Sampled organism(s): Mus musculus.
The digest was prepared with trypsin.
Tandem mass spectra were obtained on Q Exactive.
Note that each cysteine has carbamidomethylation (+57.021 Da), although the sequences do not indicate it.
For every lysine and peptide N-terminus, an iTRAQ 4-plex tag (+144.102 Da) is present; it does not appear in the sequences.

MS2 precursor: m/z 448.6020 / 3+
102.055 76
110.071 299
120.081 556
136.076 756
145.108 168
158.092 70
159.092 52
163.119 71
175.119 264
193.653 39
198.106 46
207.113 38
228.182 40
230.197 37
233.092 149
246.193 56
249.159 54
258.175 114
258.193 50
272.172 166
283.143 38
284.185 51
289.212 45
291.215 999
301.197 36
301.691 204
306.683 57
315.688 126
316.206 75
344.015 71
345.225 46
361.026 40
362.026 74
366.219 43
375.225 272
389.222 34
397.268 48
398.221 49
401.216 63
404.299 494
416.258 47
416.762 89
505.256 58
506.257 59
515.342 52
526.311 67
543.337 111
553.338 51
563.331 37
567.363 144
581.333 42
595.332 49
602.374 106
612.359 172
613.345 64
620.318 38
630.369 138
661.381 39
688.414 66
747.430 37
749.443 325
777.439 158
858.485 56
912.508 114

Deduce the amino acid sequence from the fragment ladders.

Precursor neutral mass is 1342.784 Da (m/z 448.6020, charge state 3+).

From the C-terminus, the y series, with water plus one proton (19.018) as its origin:
y1 291.215: +272.197 = K(+144.10)
y2 404.299: +113.084 = L/I
y3 567.363: +163.064 = Y
Taking the last y ion from MH+ leaves 776.43 = a gap of unknown composition

In the b series, reading runs from the N-terminus and begins at a proton (1.007):
b(n) 543.337: +542.330 = a gap of unknown composition
b(n) 630.369: +87.032 = S
b(n) 777.439: +147.070 = F
The gap from the last b ion to the whole peptide (MH+, less water) is 548.34, which corresponds to a gap of unknown composition

What the steps support is [542.330]SFYLK; they leave the rest open. Each L may be isoleucine.

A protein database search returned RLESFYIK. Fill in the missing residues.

The gap of 542.330 is (+144.10)-RLE, calculated 542.330.
The peptide's calculated mass is 1342.785 Da.

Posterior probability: 98%
Fragment assignments:
  291.215 y1
  404.299 y2
  567.363 y3
  284.185 y3²⁺
  543.337 b3
  272.172 b3²⁺
  630.369 b4
  315.688 b4²⁺
  777.439 b5
  389.222 b5²⁺
  397.268 b2-NH3
  526.311 b3-NH3
  612.359 b4-H2O
  613.345 b4-NH3
  306.683 b4-H2O²⁺
  515.342 a3
  602.374 a4
  749.443 a5
  102.055 imm. E
  120.081 imm. F
  136.076 imm. Y
  145.108 whole tag